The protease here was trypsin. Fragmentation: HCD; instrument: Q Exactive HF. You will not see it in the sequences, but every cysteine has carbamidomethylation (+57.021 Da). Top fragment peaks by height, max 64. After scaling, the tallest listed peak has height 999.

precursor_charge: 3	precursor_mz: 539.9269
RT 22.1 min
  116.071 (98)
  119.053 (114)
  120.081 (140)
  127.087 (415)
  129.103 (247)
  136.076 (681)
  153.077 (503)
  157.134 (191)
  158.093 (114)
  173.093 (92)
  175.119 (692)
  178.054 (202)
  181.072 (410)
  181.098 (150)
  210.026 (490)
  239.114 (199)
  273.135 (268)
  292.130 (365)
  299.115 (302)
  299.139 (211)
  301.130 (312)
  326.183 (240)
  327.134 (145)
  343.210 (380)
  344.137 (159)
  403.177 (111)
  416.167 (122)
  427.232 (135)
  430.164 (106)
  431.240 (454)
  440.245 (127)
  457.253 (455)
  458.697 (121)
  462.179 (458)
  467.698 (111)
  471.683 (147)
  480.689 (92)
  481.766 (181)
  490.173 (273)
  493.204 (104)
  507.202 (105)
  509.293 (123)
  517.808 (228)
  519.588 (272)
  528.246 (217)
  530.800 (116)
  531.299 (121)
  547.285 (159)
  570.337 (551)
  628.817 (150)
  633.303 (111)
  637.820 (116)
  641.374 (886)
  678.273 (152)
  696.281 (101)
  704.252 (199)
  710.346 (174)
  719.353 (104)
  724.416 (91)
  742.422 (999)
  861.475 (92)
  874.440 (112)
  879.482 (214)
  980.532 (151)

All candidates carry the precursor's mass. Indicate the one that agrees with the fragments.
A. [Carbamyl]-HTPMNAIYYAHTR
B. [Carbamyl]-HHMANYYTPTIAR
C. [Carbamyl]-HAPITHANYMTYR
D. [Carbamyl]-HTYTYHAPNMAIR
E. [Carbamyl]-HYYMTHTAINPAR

The answer is E.

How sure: 90%
Labelled peaks:
136.076  imm(Y)
153.077  a1
158.093  y1-17
173.093  internal-TA
175.119  y1
181.072  b1
239.114  internal-TH
299.139  internal-YY-28
326.183  y3-17
327.134  internal-YY
343.210  y3
344.137  b2
431.240  y8-18^2
440.245  y8^2
457.253  y4
481.766  y9-18^2
507.202  b3
547.285  y10-18^2
570.337  y5
628.817  y11-18^2
637.820  y11^2
641.374  y6
710.346  y12-18^2
719.353  y12^2
724.416  y7-18
742.422  y7
861.475  y8-18
879.482  y8
980.532  y9